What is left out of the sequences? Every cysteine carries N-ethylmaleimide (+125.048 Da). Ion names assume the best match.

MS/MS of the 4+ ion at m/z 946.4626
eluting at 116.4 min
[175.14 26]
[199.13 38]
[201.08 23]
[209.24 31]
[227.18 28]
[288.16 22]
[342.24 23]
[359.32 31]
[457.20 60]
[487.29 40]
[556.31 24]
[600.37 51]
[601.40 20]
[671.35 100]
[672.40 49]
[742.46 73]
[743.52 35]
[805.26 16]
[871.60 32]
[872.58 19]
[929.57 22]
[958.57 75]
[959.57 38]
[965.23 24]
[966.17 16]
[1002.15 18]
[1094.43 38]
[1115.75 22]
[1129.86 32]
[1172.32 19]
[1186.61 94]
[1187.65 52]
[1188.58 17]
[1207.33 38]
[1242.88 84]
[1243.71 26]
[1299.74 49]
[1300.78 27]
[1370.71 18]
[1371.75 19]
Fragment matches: 175.14 = y1 | 199.13 = a2 | 227.18 = b2 | 288.16 = y2 | 342.24 = b3 or y3-NH3 | 359.32 = y3 | 457.20 = b4 | 487.29 = y4 | 556.31 = b5 | 600.37 = y5 | 601.40 = y5 iso1 | 671.35 = b6 or y6 | 742.46 = y7 | 743.52 = y7 iso1 | 805.26 = b23+++ | 871.60 = y8 | 872.58 = y8 iso1 | 958.57 = y9 | 959.57 = y9 iso1 | 1186.61 = y10 | 1187.65 = y10 iso1 | 1207.33 = b23++ | 1242.88 = b24++ | 1299.74 = y11 | 1300.78 = y11 iso1 | 1370.71 = y12 | 1371.75 = y26++
Ranking:
- [Acetyl]-LADDVDLEQVANETHGHVGADLAALCSEAALQAIR [85%]
Calculated mass: 3781.8217 Da
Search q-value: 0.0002
From protein: Transitional endoplasmic reticulum ATPase (VCP, P55072)
Residues: 390-424
Organism: Homo sapiens

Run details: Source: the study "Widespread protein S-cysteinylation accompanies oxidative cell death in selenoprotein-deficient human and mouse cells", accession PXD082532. The study covers Homo sapiens and Mus musculus. Experimental condition: extract: in-gel tryptic digest. The digestion used trypsin. Fragmentation was carried out by HCD, with Orbitrap Fusion Lumos as the instrument. MS2 resolution: low (0.5 m/z tolerance).